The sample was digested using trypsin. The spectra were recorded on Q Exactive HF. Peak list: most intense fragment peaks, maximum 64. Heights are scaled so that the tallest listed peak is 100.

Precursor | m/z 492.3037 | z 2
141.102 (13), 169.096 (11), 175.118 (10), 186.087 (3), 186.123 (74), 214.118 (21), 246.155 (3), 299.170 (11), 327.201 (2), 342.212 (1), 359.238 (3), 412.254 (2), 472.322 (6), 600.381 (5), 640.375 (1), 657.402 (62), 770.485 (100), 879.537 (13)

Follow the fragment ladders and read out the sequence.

The precursor ion at m/z 492.3037 carries charge 2+, so its neutral mass is 982.593 Da.

In the y series, reading runs from the C-terminus and begins at water plus a proton (19.018):
y1 175.118: +156.100 = R
y2 246.155: +71.037 = A
y3 359.238: +113.083 = L/I
y4 472.322: +113.084 = L/I
y5 600.381: +128.059 = Q
y6 657.402: +57.021 = G
y7 770.485: +113.083 = L/I
Going from the last y ion to the whole peptide (MH+): 213.12 = a gap (could be G + R, or N + V, in either order)

b series, reading in from the N-terminus, initial value a proton (1.007):
b2 214.118: +213.111 = a gap (could be G + R, or N + V, in either order)
b3 327.201: +113.083 = L/I

Reading, N- to C-terminus: {213.111}LGQLLAR (unresolved stretches are given as masses). Any L could be I.

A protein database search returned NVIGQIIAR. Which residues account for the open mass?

Gap 213.111 -> NV (213.111)
Whole peptide: calculated 982.592 Da, measured 982.593.

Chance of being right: 99%
Ions assigned: 175.118 y1, 186.087 int. GQ, 186.123 a2, 214.118 b2, 246.155 y2, 299.170 int. IGQ, 327.201 b3, 342.212 y3-NH3, 359.238 y3, 412.254 int. IGQI, 472.322 y4, 600.381 y5, 640.375 y6-NH3, 657.402 y6, 770.485 y7